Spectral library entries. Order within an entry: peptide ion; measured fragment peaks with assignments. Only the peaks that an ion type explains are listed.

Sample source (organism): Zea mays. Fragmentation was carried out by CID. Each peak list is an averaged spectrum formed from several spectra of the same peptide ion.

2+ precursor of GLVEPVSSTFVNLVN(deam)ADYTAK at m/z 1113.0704
270.176,"20" = b3
399.217,"35" = b4
482.253,"17" = y4
496.267,"12" = b5
595.338,"30" = b6
597.279,"16" = y5
668.319,"16" = y6
682.369,"29" = b7
769.399,"26" = b8
783.346,"65" = y7
870.443,"18" = b9
882.411,"31" = y8
913.951,"100" = y17++
978.474,"27" = y18++
1017.514,"16" = b10
1028.005,"13" = y19++
1104.051,"19" = parent-H2O++
1109.532,"24" = y10
1116.572,"29" = b11
1208.604,"15" = y11
Match confidence: secure, 99%

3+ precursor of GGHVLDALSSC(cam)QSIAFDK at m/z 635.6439
351.169,"14" = b4
464.256,"11" = b5
480.241,"34" = y4
484.720,"14" = y8++
528.238,"15" = y9++
571.754,"20" = y10++
579.280,"26" = b6
593.322,"17" = y5
650.315,"100" = b7
680.353,"79" = y6
735.399,"13" = a8
763.400,"91" = b8
791.381,"23" = y7-NH3
808.406,"71" = y7
832.422,"32" = b9-H2O
850.426,"29" = b9
851.444,"12" = b9 isotope
919.446,"16" = b10-H2O
968.440,"41" = y8
1055.468,"38" = y9
1142.496,"27" = y10
Match confidence: secure, 99%